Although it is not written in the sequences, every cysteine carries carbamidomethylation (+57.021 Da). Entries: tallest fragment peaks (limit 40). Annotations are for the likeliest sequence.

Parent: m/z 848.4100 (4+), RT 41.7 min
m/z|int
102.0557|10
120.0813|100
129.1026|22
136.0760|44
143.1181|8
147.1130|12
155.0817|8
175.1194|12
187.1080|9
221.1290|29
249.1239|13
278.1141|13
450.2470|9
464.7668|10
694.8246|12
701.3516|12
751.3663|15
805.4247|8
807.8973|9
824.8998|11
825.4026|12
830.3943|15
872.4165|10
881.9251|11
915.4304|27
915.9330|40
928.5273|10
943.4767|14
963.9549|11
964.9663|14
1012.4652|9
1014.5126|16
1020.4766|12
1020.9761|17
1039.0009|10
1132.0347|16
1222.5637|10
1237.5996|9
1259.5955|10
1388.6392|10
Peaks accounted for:
m/z 175.1194: y1 +R
m/z 450.2470: y4 +GFA
m/z 701.3516: y6 +NH
m/z 830.3943: y7 +E
m/z 943.4767: y8 +L
m/z 1014.5126: y9 +A
m/z 1259.5955: y11 +NM
m/z 1388.6392: y12 +E
m/z 694.8246: y12^2+
m/z 751.3663: y13^2+ +L
m/z 824.8998: y14^2+ +F
m/z 881.9251: y15^2+ +N
m/z 1020.4766: y17^2+ +NY
m/z 805.4247: b7
m/z 1237.5996: b11
m/z 278.1141: internal YN
m/z 102.0557: immonium E
m/z 120.0813: immonium F
m/z 136.0760: immonium Y
m/z 825.4026: y14^2+ M+1
m/z 1020.9761: y17^2+ M+1
Proposed peptides:
* FPLYNLGFGNNLNYNFLENMALENHGFAR via the M+1 peak (0.55)
* FPLYNLGFGNNLN[+0.9840]YNFLENMALENHGFAR (0.10)
* FPLYNLGFGN[+0.9840]NLNYNFLENMALENHGFAR (0.10)
* FPLYNLGFGNN[+0.9840]LNYNFLENMALENHGFAR (0.10)
Measured neutral mass: 3389.611 Da (M+1 peak)

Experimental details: The analysed material came from Homo sapiens. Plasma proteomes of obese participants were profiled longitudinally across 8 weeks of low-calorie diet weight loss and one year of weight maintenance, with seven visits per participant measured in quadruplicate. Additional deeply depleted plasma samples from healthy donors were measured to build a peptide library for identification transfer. Enzyme used for proteolysis: trypsin. Which fragmentation method? HCD.